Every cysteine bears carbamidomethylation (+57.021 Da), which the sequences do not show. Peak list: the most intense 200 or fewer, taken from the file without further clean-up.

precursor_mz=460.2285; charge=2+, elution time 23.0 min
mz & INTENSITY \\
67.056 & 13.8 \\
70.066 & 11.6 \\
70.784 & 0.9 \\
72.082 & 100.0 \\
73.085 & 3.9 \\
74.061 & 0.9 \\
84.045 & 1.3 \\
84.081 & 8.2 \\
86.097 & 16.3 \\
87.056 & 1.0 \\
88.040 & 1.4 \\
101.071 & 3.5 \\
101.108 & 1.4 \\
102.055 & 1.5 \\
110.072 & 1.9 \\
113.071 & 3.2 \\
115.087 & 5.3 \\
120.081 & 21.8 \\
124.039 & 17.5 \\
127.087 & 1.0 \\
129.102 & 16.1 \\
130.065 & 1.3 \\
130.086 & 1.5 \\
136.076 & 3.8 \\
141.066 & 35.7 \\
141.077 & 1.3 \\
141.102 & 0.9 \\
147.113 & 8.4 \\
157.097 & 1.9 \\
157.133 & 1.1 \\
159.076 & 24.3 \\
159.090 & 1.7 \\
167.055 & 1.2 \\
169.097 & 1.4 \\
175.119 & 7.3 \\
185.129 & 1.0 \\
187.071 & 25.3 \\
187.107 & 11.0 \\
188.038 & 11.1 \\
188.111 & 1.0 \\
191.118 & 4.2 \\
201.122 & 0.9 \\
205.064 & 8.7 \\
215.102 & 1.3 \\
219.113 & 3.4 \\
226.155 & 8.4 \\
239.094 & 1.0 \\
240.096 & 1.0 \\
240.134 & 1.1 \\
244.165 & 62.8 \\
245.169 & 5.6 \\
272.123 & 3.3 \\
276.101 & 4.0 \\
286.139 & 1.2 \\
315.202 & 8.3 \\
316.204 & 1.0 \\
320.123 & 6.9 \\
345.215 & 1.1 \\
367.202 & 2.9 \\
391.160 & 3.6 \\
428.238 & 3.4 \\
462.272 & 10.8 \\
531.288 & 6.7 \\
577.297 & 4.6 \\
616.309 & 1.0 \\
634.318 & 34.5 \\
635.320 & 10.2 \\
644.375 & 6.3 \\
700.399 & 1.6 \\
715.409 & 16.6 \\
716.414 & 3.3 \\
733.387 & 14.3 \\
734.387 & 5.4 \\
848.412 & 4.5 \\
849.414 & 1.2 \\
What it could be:
  ADVGDFAPK	very high
Chemical formula: C41H62N10O14 | Calculated mass: 918.4447 Da | Precursor error: -2.4 ppm | Intensity explained: 69% | Backbone bonds with an ion: 8 of 8 | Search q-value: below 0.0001 | Measured neutral mass: 918.442 Da | Residues the ladder does not order: none
Assignments: 70.066 P immonium, 72.082 V immonium, 73.085 V immonium iso1, 84.081 K-NH3 immonium, 88.040 D immonium, 101.108 K immonium, 120.081 F immonium, 129.102 y1-H2O, 130.086 y1-NH3, 141.102 int(AP-CO), 147.113 y1, 157.097 int(VG), 159.076 a2, 169.097 int(AP), 187.071 b2, 187.107 int(DV-CO), 188.111 int(DV-CO) iso1, 191.118 int(FA-CO), 215.102 int(DV), 219.113 int(FA), 226.155 y2-H2O, 244.165 y2, 245.169 y2 iso1, 272.123 int(DVG), 286.139 b3, 315.202 y3, 316.204 y3 iso1, 320.123 int(GDF), 391.160 int(GDFA), 462.272 y4, 577.297 y5, 616.309 y6-H2O, 634.318 y6, 635.320 y6 iso1, 733.387 y7, 734.387 y7 iso1, 848.412 y8, 849.414 y8 iso1

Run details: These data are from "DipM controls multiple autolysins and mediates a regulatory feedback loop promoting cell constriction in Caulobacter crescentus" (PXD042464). Sample organism: Caulobacter vibrioides. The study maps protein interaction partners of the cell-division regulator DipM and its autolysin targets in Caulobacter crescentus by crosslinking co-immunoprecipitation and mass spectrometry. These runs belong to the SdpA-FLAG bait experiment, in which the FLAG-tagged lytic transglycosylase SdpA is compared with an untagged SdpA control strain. Recorded for this sample: strain: NA1000 derivative; material: cells; extract: anti-FLAG co-immunoprecipitation after formaldehyde crosslinking. Digestion protease: trypsin. Fragment spectra were generated by HCD and measured on Q Exactive Plus.